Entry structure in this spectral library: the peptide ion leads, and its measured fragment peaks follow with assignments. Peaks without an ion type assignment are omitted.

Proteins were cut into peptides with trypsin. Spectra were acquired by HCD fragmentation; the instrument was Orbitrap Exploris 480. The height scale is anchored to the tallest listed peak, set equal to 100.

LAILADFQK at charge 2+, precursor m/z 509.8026
-----
120.081/19 "F immonium"
129.103/43 "y1-H2O"
130.087/6 "y1-NH3"
147.114/9 "y1"
157.135/70 "a2"
185.130/67 "b2"
199.182/19 "int(IL-CO)"
227.177/13 "int(IL)"
257.163/8 "y2-H2O"
258.147/13 "y2-NH3"
275.174/11 "y2"
276.137/11 "int(FQ)"
298.214/22 "b3"
300.156/8 "int(LAD)"
334.142/5 "int(ADF)"
361.201/4 "y6++"
417.746/3 "y7++"
422.243/24 "y3"
447.227/6 "int(LADF)"
462.203/6 "int(ADFQ)"
520.247/3 "y4-NH3"
537.270/22 "y4"
591.286/5 "y5-NH3"
608.306/96 "y5"
704.363/5 "y6-NH3"
721.392/100 "y6"
817.459/5 "y7-NH3"
834.478/64 "y7"
888.489/4 "y8-NH3"
905.514/32 "y8"
-----
Match confidence: 99%